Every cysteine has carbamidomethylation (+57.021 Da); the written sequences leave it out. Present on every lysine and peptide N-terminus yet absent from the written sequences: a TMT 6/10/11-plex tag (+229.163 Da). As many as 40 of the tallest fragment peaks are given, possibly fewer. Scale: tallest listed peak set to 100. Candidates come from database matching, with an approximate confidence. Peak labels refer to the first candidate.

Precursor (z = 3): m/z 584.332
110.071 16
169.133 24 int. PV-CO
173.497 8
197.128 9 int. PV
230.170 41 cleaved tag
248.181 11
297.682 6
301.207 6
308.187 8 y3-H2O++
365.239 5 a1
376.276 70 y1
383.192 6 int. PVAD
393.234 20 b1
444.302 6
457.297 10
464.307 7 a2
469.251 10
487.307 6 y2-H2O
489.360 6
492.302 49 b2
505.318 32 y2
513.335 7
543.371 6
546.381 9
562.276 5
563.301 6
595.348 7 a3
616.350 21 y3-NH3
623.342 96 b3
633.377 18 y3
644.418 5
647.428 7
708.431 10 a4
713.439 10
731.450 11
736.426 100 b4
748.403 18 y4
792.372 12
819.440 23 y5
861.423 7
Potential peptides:
#1 YVMLPVADQEK [firm, 99%]
Mods: only the fixed ones; Elemental formula: C74[13C]8H133N15[15N]2O22S; Explained intensity: 77%; Backbone bonds with an ion: 9 of 10; Stretches of unproven order: P5-V6
Probably mixed in: LTVTSLQETGLK [z=3] - b2 444.302, y2 489.360, b3 543.371, y3 546.381, b4 644.418, y4 647.428, b5 731.450

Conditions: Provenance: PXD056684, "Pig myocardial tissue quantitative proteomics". Sample species: Sus scrofa domesticus. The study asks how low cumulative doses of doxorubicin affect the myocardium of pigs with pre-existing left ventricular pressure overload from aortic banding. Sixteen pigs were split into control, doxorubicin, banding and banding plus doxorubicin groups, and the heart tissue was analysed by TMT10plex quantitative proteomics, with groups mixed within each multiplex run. The sample: strain: Large White; material: myocardial tissue. Digested with trypsin. Note that the data were acquired on Orbitrap Fusion with HCD fragmentation.